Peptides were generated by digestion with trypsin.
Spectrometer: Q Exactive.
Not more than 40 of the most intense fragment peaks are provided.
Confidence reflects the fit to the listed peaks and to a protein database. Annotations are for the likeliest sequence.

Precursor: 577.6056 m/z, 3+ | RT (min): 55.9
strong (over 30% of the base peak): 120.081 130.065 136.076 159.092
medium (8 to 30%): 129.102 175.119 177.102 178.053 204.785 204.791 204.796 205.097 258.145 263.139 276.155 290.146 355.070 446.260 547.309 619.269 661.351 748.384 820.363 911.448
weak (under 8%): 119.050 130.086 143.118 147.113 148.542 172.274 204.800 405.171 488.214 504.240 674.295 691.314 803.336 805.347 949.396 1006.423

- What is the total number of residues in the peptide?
  Its length is 14 residues.

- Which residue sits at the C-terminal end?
  K, lysine.

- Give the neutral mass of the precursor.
  Take the m/z, subtract 1.00728, multiply what remains by 3, and you get 1729.795 Da.

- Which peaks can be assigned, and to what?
  m/z 147.113: y1
m/z 276.155: y2
m/z 446.260: y4
m/z 547.309: y5
m/z 661.351: y6
m/z 748.384: y7
m/z 911.448: y8
m/z 691.314: b5
m/z 820.363: b6
m/z 129.102: y1-H2O
m/z 130.086: y1-NH3
m/z 258.145: y2-H2O
m/z 488.214: b4-NH3
m/z 674.295: b5-NH3
m/z 803.336: b6-NH3
m/z 120.081: imm. F
m/z 136.076: imm. Y
m/z 159.092: imm. W

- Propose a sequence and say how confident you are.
  KFDNWEYSNTGIEK
How sure: firm
Alternatives: none in contention